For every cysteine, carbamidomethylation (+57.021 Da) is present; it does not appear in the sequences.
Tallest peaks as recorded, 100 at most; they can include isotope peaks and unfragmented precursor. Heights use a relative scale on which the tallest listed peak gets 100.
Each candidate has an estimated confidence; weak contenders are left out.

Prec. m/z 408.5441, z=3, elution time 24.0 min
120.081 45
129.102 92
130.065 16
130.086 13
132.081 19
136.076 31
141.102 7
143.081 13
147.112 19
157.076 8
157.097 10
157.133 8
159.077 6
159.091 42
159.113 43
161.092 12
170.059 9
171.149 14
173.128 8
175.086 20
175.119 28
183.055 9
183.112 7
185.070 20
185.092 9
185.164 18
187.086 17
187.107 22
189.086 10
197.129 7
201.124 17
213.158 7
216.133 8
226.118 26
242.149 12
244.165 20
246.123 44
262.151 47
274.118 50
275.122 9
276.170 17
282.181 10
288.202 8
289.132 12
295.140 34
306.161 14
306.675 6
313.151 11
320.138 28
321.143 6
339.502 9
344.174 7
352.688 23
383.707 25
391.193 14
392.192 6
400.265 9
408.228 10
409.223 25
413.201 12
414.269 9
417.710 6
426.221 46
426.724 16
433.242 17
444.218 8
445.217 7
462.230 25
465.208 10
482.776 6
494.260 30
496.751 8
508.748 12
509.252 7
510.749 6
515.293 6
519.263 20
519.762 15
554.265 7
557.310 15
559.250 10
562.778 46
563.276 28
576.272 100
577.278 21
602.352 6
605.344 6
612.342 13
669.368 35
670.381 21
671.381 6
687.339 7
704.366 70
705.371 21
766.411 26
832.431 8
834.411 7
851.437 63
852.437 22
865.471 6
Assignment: VSWFKNAESR (99%)
Modified residues: none | Precursor error: +0.8 ppm | Bonds covered: 9 of 9 | Precursor neutral mass: 1222.610 Da | Order taken from the database: none
Identified fragments:
- 576.272: y(5)
- 704.366: y(6)
- 851.437: y(7)
- 262.151: y(2)
- 426.221: y(7)++
- 562.778: y(9)++
- 120.081: immonium F
- 159.113: a(2)
- 159.091: immonium W
- 175.119: y(1)
- 563.276: y(9)++ M+1
- 462.230: y(4)
- 352.688: y(6)++
- 187.107: b(2)
- 852.437: y(7) M+1
- 577.278: y(5) M+1
- 705.371: y(6) M+1
- 519.263: y(8)++
- 426.724: y(7)++ M+1
- 519.762: y(8)++ M+1
- 391.193: y(3)
- 559.250: y(5)-NH3
- 444.218: y(4)-H2O
- 554.265: y(9)-NH3++
- 344.174: y(6)-NH3++
- 687.339: y(6)-NH3
- 834.411: y(7)-NH3
- 392.192: y(3) M+1
- 417.710: y(7)-NH3++
- 510.749: y(8)-NH3++

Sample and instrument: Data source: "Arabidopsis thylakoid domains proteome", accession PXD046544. Organism: Arabidopsis thaliana. The digesting enzyme was trypsin. Spectra from Q Exactive, fragmentation method HCD.